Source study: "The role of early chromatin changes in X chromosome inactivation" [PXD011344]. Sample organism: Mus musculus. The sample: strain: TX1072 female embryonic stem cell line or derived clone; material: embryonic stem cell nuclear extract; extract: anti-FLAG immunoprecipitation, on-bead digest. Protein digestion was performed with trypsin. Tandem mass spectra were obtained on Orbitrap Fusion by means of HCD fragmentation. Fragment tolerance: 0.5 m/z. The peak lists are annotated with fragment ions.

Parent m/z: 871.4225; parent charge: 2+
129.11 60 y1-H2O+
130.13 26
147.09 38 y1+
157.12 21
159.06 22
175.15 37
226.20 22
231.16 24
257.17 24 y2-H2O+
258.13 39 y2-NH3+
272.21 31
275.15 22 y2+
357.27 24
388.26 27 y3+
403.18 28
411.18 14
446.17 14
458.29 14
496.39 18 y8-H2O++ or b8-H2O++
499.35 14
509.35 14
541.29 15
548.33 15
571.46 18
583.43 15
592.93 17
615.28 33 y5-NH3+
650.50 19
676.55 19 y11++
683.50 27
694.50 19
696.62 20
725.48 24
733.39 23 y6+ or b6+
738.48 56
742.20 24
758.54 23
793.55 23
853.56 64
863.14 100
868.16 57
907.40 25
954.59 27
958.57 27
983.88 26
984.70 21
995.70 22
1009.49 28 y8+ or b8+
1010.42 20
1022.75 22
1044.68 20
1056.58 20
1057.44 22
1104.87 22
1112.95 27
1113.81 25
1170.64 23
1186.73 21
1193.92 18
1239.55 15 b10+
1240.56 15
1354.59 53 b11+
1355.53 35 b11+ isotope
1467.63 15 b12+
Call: NFESRVEFTEDLQK (firm, 99%)
Theoretical neutral mass: 1740.8319 Da
Error: -0.8 ppm
Explained intensity: 27%
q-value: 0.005
From protein: Unconventional prefoldin RPB5 interactor (Uri1, Q3TLD5)
Protein's organism: Mus musculus
Measured neutral mass: 1740.830 Da